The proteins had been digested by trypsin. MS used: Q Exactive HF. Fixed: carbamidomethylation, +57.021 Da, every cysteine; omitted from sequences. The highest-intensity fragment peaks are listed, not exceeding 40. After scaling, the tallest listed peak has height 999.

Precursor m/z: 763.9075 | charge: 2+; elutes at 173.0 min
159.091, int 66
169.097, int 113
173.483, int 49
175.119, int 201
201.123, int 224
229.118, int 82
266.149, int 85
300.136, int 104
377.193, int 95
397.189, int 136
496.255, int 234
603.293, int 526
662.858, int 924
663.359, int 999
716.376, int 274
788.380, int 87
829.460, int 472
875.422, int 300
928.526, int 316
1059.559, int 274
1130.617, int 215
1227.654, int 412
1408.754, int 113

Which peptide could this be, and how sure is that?
1) TTPPAMVLLPEAMR	very strong

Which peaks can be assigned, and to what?
663.359	y12++ 13C
662.858	y12++
603.293	y5
829.460	y7
1227.654	y11
928.526	y8
716.376	y6
1059.559	y9
496.255	internal PPAMV
1130.617	y10
175.119	y1
397.189	internal PPAM
169.097	internal PA
300.136	internal PAM
377.193	y3
266.149	internal PPA

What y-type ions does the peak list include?
y1, y3, y5, y6, y7, y8, y9, y10, y11 and y12.

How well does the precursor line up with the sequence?
The expected m/z is 763.9071, making the error +0.5 ppm.

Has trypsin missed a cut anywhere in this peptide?
Count: 0.